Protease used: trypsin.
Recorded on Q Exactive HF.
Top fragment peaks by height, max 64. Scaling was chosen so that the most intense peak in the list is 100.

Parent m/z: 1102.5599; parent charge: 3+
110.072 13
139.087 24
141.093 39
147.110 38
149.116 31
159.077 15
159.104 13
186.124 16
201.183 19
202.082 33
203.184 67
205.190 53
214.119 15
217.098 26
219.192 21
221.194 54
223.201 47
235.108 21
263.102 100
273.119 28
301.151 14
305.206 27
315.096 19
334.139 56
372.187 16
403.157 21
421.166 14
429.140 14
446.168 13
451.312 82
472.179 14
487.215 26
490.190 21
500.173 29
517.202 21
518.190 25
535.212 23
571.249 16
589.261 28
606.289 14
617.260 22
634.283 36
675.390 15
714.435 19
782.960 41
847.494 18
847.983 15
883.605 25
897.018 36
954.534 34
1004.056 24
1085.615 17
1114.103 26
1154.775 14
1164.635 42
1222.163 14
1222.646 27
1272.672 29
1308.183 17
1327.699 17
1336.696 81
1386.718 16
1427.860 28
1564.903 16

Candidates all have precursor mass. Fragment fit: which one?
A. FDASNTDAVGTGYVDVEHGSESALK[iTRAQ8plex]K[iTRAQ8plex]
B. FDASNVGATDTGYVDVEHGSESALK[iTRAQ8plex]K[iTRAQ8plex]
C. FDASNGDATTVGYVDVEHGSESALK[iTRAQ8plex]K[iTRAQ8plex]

Choose B, FDASNVGATDTGYVDVEHGSESALK[iTRAQ8plex]K[iTRAQ8plex].

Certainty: 99%
Annotation: H immonium (110.072), int. AS (159.077), int. NV-CO (186.124), int. SN (202.082), int. NV (214.119), a2 (235.108), b2 (263.102), int. ASN (273.119), int. SNV (301.151), b3 (334.139), int. ASNV (372.187), b4-H2O (403.157), b4 (421.166), y1 (451.312), b5-H2O (517.202), b5-NH3 (518.190), b5 (535.212), a6 (606.289), b6-NH3 (617.260), b6 (634.283), y8++ (714.435), y9++ (782.960), y10++ (847.494), y2 (883.605), y11++ (897.018), y12++ (954.534), y13++ (1004.056), y14++ (1085.615), y15++ (1114.103), y5 (1154.775), y16++ (1164.635), y17++ (1222.163), y18++ (1272.672), y19++ (1308.183), y20-H2O++ (1327.699), y20++ (1336.696), y8 (1427.860), y9 (1564.903)